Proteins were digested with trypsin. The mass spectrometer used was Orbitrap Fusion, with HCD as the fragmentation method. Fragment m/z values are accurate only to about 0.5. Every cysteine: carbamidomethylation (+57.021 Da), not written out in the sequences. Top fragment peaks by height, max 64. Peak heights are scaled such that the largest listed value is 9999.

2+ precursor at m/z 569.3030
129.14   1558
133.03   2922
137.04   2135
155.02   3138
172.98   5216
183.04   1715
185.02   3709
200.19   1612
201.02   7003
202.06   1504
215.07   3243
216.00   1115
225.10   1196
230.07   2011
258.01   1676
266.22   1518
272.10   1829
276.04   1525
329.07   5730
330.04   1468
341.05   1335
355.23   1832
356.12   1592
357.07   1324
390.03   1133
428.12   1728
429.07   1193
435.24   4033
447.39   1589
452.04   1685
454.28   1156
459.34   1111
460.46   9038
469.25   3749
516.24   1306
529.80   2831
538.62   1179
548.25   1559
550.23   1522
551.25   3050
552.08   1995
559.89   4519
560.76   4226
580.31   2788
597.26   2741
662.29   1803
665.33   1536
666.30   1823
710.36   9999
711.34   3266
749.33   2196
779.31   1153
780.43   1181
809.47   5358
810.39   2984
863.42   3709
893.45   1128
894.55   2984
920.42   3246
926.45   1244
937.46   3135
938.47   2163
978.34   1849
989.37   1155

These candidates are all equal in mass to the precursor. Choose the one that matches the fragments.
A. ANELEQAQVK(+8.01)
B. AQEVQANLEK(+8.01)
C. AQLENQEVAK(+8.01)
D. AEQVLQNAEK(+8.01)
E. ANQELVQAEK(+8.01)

Result: D, AEQVLQNAEK(+8.01). Series b and y, matched ions: 4 for A, 8 for B, 4 for C, 11 for D and 2 for E.

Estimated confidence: 99%
Matched peaks: 155.02 -> y1+, 355.23 -> y3+, 469.25 -> y4+, 597.26 -> y5+, 710.36 -> y6+, 809.47 -> y7+, 937.46 -> y8+, 201.02 -> b2+, 329.07 -> b3+, 428.12 -> b4+, 137.04 -> y1-H2O+, 183.04 -> b2-H2O+, 172.98 -> a2+, 711.34 -> y6+ isotope, 810.39 -> y7+ isotope, 938.47 -> y8+ isotope